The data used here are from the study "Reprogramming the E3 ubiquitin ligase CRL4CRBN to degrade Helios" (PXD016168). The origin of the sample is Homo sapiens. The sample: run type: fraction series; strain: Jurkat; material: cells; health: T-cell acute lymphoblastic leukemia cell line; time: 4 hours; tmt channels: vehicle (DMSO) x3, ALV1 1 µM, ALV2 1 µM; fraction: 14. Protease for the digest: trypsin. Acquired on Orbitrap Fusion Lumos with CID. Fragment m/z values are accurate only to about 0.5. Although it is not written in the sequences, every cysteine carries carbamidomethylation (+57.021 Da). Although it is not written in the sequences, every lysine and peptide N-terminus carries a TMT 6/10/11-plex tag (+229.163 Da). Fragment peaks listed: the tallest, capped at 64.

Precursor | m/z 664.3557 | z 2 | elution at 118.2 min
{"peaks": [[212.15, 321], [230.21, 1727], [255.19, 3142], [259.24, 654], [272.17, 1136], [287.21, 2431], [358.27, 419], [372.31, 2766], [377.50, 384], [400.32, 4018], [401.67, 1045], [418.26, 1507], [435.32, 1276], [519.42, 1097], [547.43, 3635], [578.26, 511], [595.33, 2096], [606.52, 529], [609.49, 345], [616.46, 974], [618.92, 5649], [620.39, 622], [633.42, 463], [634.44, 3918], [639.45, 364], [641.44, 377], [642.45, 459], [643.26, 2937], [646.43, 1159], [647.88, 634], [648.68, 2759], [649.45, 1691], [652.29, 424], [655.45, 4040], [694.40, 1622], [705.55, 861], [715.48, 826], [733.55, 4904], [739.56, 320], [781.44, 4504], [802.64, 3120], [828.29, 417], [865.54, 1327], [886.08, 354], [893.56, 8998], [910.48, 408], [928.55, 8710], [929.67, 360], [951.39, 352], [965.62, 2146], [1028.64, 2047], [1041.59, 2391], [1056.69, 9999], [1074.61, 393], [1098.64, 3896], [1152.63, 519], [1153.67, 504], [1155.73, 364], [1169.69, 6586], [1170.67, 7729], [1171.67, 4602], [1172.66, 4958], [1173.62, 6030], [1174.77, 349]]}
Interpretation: GLFSVCYPR
Conf.: 0.99
Chemical formula: C58[13C]4H95N14[15N]O15S
Precursor mass error: +0.8 ppm
Backbone bonds with an ion: 8 of 8
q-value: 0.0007
Neutral mass: 1326.697 Da
Interpreted peaks: 1056.69 b7+; 893.56 b6+; 928.55 y7+; 733.55 b5+; 781.44 y6+; 655.45 precursor-H2O++; 400.32 b2+; 634.44 b4+; 547.43 b3+; 255.19 y2-NH3+; 372.31 a2+; 287.21 b1+; 1041.59 y8+; 595.33 y4+; 1028.64 a7+; 694.40 y5+; 418.26 y3-NH3+; 865.54 a6+; 435.32 y3+; 272.17 y2+; 519.42 a3+; 616.46 b4-H2O+; 705.55 a5+; 715.48 b5-H2O+; 259.24 a1+; 606.52 a4+; 578.26 y4-NH3+; 1153.67 b8+; 910.48 y7-H2O+; 929.67 y7+ 13C